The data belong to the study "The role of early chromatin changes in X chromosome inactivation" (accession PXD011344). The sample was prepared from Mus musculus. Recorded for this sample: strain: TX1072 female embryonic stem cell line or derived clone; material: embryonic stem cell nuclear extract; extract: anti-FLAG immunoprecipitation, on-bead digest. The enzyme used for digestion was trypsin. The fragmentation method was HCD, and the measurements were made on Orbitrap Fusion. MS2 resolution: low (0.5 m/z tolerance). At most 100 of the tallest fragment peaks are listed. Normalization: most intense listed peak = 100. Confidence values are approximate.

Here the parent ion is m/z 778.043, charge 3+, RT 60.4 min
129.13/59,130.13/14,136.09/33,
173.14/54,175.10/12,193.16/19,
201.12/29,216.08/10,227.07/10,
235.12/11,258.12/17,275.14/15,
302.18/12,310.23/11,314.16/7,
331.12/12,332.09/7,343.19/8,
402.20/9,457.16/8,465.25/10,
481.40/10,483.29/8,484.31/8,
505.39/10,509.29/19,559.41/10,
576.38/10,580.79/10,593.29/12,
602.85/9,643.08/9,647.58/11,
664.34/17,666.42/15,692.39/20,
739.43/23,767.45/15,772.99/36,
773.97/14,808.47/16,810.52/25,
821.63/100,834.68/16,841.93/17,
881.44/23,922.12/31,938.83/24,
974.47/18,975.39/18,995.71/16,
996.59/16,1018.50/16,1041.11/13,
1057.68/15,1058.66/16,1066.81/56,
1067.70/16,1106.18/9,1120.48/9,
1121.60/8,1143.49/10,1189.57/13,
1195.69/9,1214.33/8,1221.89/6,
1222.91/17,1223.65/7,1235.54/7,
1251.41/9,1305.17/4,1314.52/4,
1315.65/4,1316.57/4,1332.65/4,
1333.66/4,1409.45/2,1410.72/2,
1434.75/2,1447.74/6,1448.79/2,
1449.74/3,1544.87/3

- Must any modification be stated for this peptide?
  No, there is none to report.

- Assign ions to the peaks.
  275.14 y2; 509.29 y4; 739.43 y6; 810.52 y7; 881.44 y8; 996.59 y9; 1143.49 y10; 1314.52 y12; 938.83 y16^2; 692.39 y18^3; 1066.81 y19^2; 201.12 b2; 258.12 b3; 457.16 b5; 1018.50 b9; 1189.57 b11; 129.13 y1-H2O; 1434.75 b13-NH3; 173.14 a2; 136.09 imm Y; 1315.65 y12 isotope

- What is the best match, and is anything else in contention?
  SLGQAYRELGNFDAATESFQK
Conf.: 0.99

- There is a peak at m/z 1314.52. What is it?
  What appears at m/z 1314.52 is y12, namely the last 12 residues (GNFDAATESFQK), charge 1+.

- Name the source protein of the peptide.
  Tetratricopeptide repeat domain 13 (Ttc13, A0A1L1SSC7), residues 307 to 327.

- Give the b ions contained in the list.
  b2, b3, b5, b9 and b11.